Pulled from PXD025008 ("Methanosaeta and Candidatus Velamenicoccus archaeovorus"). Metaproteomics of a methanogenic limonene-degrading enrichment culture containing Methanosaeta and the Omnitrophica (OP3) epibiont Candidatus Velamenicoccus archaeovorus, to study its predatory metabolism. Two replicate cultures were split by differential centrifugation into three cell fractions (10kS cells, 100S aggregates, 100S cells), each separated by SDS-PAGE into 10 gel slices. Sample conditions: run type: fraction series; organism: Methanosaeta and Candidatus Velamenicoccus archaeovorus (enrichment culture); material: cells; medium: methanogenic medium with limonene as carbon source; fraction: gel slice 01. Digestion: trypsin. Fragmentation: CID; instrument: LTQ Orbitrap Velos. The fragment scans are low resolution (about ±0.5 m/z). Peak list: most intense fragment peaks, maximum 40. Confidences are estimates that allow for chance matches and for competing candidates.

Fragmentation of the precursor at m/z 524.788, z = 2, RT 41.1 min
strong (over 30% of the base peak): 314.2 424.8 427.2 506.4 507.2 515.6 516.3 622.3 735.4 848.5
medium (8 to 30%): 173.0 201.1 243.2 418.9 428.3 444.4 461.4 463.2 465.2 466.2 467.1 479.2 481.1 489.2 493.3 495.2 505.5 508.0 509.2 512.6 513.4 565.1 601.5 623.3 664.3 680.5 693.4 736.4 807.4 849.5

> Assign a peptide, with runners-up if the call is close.
SILLGTEMGK
Certainty: very high

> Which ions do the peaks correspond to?
m/z 565.1: y5
m/z 622.3: y6
m/z 735.4: y7
m/z 848.5: y8
m/z 424.8: y8^2
m/z 201.1: b2
m/z 314.2: b3
m/z 427.2: b4
m/z 173.0: a2
m/z 515.6: precursor-H2O^2
m/z 428.3: b4 iso1
m/z 623.3: y6 iso1
m/z 736.4: y7 iso1
m/z 849.5: y8 iso1

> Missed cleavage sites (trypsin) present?
None.

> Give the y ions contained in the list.
y5, y6, y7 and y8.

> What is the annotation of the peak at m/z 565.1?
The peak at m/z 565.1 is the ion y5, which here means the last 5 residues (TEMGK), charge 1+.

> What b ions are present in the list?
b2, b3 and b4.